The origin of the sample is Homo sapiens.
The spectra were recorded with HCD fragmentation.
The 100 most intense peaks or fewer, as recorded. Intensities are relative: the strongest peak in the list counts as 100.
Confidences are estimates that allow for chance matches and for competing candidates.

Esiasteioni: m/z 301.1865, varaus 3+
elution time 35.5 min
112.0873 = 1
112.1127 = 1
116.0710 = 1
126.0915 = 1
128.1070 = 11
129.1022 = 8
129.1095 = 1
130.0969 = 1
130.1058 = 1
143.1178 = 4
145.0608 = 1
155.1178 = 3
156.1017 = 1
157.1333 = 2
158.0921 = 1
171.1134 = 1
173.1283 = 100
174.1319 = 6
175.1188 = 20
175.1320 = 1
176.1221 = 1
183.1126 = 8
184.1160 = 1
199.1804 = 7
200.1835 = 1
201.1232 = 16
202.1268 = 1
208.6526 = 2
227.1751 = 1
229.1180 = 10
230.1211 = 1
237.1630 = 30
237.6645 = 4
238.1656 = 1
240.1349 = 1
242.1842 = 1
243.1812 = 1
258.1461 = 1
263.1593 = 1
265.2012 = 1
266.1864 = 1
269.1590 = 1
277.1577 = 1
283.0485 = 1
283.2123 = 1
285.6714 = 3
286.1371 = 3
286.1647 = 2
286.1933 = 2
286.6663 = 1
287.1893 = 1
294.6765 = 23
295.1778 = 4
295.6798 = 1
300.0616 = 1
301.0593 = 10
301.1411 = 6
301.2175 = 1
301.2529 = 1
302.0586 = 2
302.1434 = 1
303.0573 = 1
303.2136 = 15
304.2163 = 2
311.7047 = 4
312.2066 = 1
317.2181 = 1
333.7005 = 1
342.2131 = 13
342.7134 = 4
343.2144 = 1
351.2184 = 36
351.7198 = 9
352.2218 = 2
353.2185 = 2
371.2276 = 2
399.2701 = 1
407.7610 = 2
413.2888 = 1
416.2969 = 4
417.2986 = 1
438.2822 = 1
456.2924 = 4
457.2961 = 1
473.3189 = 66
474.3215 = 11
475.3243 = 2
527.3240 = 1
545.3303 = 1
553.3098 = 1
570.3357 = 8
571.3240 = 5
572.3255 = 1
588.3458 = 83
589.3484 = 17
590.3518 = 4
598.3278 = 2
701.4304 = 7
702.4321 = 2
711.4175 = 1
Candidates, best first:
- SLIDGIKR 0.50
- SILDGLKR 0.50
Neutral mass: 900.538 Da
Identified fragments, assuming the first:
imm(R-NH3)	112.09
internal GI-CO	143.12
y1-NH3	158.09
internal GI	171.11
a2	173.13
a2 13C	174.13
y1	175.12
y1 13C	176.12
b2-H2O	183.11
b2-H2O 13C	184.12
internal LI-CO	199.18
internal LI-CO 13C	200.18
b2	201.12
b2 13C	202.13
y3²⁺	208.65
internal LI	227.18
internal ID	229.12
internal ID 13C	230.12
y4²⁺	237.16
y4²⁺ 13C	237.66
y4²⁺ 13C2	238.17
internal IK	242.18
y5-H2O²⁺	285.67
internal IDG	286.14
y5-NH3²⁺	286.16
y5-NH3²⁺ 13C	286.67
y5²⁺	294.68
y5²⁺ 13C	295.18
y5²⁺ 13C2	295.68
y2	303.21
y2 13C	304.22
y6-H2O²⁺	342.21
y6-H2O²⁺ 13C	342.71
y6-H2O²⁺ 13C2	343.21
y6²⁺	351.22
y6²⁺ 13C	351.72
y6²⁺ 13C2	352.22
y3-NH3	399.27
y7²⁺	407.76
y3	416.30
y3 13C	417.30
y4-NH3	456.29
y4-NH3 13C	457.30
y4	473.32
y4 13C	474.32
y4 13C2	475.32
y5-H2O	570.34
y5-NH3	571.32
y5-NH3 13C	572.33
y5	588.35
y5 13C	589.35
y5 13C2	590.35
y6	701.43
y6 13C	702.43